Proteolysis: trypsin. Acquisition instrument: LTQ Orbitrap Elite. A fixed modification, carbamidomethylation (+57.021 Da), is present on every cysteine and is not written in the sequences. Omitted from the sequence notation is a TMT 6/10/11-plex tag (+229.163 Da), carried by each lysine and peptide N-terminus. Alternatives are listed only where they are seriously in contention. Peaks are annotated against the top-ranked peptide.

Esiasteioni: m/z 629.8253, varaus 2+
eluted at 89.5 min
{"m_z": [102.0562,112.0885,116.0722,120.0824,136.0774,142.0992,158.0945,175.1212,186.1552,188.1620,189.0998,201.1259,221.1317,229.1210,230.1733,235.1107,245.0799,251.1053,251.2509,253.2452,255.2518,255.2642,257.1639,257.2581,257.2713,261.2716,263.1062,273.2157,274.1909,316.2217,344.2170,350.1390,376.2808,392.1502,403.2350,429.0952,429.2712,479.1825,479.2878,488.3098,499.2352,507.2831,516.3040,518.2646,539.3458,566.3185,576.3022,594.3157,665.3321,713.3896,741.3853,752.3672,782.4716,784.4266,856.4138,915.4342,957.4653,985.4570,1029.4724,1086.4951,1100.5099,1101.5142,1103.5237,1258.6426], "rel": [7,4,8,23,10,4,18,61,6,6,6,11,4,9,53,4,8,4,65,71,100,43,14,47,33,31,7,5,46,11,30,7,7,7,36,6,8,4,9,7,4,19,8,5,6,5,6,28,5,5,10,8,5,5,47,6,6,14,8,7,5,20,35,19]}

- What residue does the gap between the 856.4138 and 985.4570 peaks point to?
  A difference of 129.0432 is observed; it matches glutamate (E), residue mass 129.0426.

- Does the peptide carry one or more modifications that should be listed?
  Modifications to report: none.

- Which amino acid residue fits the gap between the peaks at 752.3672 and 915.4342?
  For a gap of 163.0670, the match is tyrosine (Y), with residue mass 163.0633.

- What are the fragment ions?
  y1: 175.1212
y2: 274.1909
y3: 403.2350
y4: 518.2646
y5: 665.3321
y6: 752.3672
y7: 915.4342
b1: 344.2170
b2: 507.2831
b3: 594.3157
b4: 741.3853
b5: 856.4138
b6: 985.4570
y1-17: 158.0945
y2-17: 257.1639
b3-18: 576.3022
a1: 316.2217
a2: 479.2878
a3: 566.3185
a4: 713.3896
a6: 957.4653
precursor: 1258.6426
internal SFD: 350.1390
internal FDE: 392.1502
internal SFDE: 479.1825
immonium E: 102.0562
immonium R-17: 112.0885
immonium F: 120.0824
immonium Y: 136.0774
whole tag: 230.1733

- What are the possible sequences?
  - NYSFDEVR, 90%